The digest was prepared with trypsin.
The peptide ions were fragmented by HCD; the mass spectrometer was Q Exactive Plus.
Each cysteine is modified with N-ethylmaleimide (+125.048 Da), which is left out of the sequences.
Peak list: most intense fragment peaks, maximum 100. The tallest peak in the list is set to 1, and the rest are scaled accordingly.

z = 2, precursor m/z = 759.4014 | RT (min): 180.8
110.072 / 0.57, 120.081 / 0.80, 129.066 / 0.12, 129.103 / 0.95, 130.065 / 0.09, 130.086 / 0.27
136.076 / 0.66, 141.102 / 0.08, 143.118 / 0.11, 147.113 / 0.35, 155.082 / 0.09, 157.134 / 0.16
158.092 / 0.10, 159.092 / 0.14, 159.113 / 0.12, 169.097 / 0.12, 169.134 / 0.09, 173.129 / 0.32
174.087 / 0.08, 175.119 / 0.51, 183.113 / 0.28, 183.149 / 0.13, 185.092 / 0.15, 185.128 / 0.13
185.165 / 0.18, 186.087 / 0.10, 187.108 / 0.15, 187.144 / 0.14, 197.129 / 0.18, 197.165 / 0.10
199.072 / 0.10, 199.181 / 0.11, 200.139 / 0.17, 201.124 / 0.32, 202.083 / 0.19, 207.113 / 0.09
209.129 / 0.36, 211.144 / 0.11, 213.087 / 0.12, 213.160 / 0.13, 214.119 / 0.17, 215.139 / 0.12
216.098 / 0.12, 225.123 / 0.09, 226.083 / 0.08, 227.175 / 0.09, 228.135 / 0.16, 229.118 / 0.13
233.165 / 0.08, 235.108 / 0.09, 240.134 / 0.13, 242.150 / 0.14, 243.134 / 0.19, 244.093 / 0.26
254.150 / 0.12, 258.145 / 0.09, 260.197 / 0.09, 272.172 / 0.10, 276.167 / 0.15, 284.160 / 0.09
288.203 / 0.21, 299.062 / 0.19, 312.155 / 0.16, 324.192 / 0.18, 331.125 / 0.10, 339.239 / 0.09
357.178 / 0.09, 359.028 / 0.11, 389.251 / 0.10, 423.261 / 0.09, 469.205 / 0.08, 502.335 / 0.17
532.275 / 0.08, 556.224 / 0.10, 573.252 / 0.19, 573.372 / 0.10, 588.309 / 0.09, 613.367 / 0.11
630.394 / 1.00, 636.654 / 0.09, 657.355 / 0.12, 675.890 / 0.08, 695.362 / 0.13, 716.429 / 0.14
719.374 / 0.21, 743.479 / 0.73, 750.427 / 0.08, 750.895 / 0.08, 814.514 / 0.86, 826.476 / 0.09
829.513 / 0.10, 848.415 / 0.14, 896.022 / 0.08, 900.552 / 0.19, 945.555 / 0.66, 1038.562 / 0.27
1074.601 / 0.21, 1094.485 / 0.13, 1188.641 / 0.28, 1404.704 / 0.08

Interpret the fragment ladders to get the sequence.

The neutral mass is 1516.788 Da for the 2+ precursor at m/z 759.4014.

Here is the y series, read from the C-terminus and starting from water plus a proton (19.018):
y1 175.119: +156.101 = R
y2 276.167: +101.048 = T
y3 389.251: +113.084 = L/I
y4 502.335: +113.084 = L/I
y5 573.372: +71.037 = A
y6 630.394: +57.022 = G
y7 743.479: +113.085 = L/I
y8 814.514: +71.035 = A
y9 945.555: +131.041 = M
y10 1074.601: +129.046 = E
y11 1188.641: +114.040 = N
y13 1404.704: +216.063 = a gap consistent with D + T, or E + S
Taking the last y ion from MH+ leaves 113.09 = L/I

The b series is read from the N-terminus and starts from a proton (1.007):
b2 201.124: +200.117 = a gap consistent with L/I + S, or T + V
b(n) 573.252: +372.128 = residues not identified by this step

From b 201.124, y 1404.704 and the neutral mass: 87.03 = S
From b 201.124, y 1188.641 and the neutral mass: 129.04 = E

LSENEMALGALLTR is the matched peptide, and its calculated mass is 1516.792 Da. The ladders do not distinguish L from I.

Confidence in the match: very high
Interpreted peaks:
mz,ion
630.394,y6
814.514,y8
743.479,y7
945.555,y9
175.119,y1
201.124,b2
173.129,a2
183.113,b2-H2O
1188.641,y11
1074.601,y10
573.252,b5
502.335,y4
312.155,b3-H2O
276.167,y2
242.150,internal ALG
613.367,y6-NH3
556.224,b5-NH3
331.125,internal SEN
158.092,y1-NH3
389.251,y3
573.372,y5
750.895,parent-NH3++
1404.704,y13